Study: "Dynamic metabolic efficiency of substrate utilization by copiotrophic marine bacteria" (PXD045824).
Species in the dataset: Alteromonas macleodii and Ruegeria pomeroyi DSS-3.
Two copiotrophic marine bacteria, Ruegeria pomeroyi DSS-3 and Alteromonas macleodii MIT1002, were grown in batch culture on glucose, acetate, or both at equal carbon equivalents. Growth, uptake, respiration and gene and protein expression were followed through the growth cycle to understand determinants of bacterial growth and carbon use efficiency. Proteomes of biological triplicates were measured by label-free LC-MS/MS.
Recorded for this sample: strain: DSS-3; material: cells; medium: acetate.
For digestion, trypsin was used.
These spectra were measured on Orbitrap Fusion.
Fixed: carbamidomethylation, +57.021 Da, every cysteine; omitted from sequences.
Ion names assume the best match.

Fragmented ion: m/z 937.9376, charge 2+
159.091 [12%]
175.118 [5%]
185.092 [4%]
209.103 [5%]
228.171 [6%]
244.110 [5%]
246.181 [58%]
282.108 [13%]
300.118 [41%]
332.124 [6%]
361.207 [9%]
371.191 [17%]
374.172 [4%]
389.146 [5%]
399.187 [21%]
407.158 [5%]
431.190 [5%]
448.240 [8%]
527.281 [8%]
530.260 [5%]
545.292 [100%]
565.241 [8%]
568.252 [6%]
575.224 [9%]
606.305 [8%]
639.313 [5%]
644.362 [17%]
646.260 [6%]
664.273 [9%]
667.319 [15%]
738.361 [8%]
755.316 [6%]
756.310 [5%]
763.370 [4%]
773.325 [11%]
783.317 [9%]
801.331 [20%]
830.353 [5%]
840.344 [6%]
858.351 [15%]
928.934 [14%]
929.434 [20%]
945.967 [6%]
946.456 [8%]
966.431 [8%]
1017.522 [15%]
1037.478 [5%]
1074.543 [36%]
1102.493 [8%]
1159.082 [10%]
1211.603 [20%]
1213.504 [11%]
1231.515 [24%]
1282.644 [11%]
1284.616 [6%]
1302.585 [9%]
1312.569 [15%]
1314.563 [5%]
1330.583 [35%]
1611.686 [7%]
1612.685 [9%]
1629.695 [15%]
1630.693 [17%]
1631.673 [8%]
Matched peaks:
159.091  imm. W
185.092  int(PS)
209.103  int(AH)
228.171  y_2-H2O
244.110  int(GW)
246.181  y_2
282.108  int(PSD-H2O)
300.118  int(PSD)
332.124  b_3-H2O
361.207  y_3
374.172  int(PFE)
389.146  b_4-H2O
399.187  int(VPSD)
407.158  b_4
431.190  int(GPFE)
448.240  y_4
527.281  y_5-H2O
545.292  y_5
575.224  b_5-H2O
606.305  y_11++
644.362  y_6
646.260  b_6-H2O
664.273  b_6
763.370  y_14++
783.317  b_7-H2O
801.331  b_7
830.353  a_8
840.344  b_8-H2O
858.351  b_8
928.934  p-H2O++
929.434  p-H2O++ isotope
1017.522  y_9
1074.543  y_10
1211.603  y_11
1213.504  b_11-H2O
1231.515  b_11
1282.644  y_12
1302.585  a_12
1312.569  b_12-H2O
1330.583  b_12
1611.686  b_15-H2O
1612.685  b_15-H2O isotope
1629.695  b_15
1630.693  b_15 isotope
Proposed peptide: EGYGWAHGPFEVPSDVK
Estimated confidence: firm, 99%
Next best: none in contention
Modifications: none; Bonds covered: 11 of 16; Taxon: Ruegeria pomeroyi; Neutral mass: 1873.861 Da; Order not shown by the fragments: E1-Y3, P9-E11, V16-K17